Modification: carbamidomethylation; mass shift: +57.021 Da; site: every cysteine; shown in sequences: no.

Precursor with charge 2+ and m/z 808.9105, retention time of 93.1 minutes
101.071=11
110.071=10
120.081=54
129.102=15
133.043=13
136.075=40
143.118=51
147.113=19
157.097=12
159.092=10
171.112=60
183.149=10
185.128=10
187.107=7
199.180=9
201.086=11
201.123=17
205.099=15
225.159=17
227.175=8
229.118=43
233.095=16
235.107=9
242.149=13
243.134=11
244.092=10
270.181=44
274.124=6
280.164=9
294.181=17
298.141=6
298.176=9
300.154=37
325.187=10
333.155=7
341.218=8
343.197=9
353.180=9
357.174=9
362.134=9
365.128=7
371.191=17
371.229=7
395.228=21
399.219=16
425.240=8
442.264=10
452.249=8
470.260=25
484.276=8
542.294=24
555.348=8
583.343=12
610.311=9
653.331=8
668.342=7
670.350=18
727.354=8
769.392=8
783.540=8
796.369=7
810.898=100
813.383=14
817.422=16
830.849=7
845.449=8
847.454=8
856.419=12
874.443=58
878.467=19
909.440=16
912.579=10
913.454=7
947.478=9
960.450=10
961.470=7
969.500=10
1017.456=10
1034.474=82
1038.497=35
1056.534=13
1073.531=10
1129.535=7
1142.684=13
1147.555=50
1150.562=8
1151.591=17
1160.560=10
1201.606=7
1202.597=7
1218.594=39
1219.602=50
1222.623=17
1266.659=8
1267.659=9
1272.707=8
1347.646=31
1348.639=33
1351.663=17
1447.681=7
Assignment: GLVEALCGFQFTFK (secure)
Modified residues: only the fixed ones
Calculated mass: 1615.8069 Da
Precursor error: -0.2 ppm
Backbone bonds with an ion: 12 of 13
Taxon: Homo sapiens
Observed mass: 1615.806 Da
Order not shown by the fragments: G1-L2
Peak assignments: 1034.474 y8, 171.112 b2, 874.443 y7, 120.081 immonium F, 143.118 a2, 1147.555 y9, 1219.602 y10 13C, 270.181 b3, 1218.594 y10, 300.154 internal-VEA, 1348.639 y11 13C, 1347.646 y11, 470.260 b5, 542.294 y4, 395.228 y3, 147.113 y1, 670.350 y5, 294.181 y2, 817.422 y6, 399.219 b4, 129.102 y1-18, 133.043 immonium C(cam), 583.343 b6, 101.071 immonium Q, 442.264 a5, 1017.456 y8-17, 555.348 a6, 653.331 y5-17, 452.249 b5-18, 365.128 internal-CGF, 333.155 internal-GFQ, 371.229 a4

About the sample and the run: The origin of the sample is Homo sapiens. Recorded for this sample: extract: whole proteome; method: triplex SILAC (light/medium/heavy), basic reversed-phase fractionation, Q Exactive; silac mix: light lenalidomide 1 uM, medium lenalidomide 10 uM, heavy DMSO; fraction: 10. The technique used to fragment the peptides was HCD.